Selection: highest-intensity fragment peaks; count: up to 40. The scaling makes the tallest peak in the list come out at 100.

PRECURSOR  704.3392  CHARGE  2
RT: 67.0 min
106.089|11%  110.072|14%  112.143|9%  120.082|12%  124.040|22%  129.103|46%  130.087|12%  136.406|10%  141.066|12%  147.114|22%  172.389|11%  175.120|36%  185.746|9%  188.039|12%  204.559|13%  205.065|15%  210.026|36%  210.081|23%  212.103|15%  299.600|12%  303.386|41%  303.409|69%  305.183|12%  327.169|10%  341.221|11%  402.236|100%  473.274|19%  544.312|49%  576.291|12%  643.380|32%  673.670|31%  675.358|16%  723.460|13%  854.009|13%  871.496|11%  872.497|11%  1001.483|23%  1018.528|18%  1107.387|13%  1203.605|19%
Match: GM[+15.9949]GGAM[+15.9949]DLVAAPGTK
Estimated confidence: very strong
Other candidates: nothing close
PTMs: oxidation on M2 and oxidation on M6
Monoisotopic mass: 1406.6534 Da
Error: +7.4 ppm
Cleavages seen: 9 of 14
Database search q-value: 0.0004
Neutral mass: 1406.664 Da
Peak assignments:
| m/z | ion |
|---|---|
| 147.114 | y1 |
| 305.183 | y3 |
| 402.236 | y4 |
| 473.274 | y5 |
| 544.312 | y6 |
| 643.380 | y7 |
| 871.496 | y9 |
| 1018.528 | y10 |
| 1203.605 | y13 |
| 205.065 | b2 |
| 129.103 | y1-H2O |
| 130.087 | y1-NH3 |
| 141.066 | b2-CH4SO |
| 327.169 | internal APGT |
| 872.497 | y9 13C |

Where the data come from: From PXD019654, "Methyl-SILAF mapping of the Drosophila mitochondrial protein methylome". The sample derives from Drosophila melanogaster. Digestion enzyme: trypsin. Peptide fragmentation: HCD.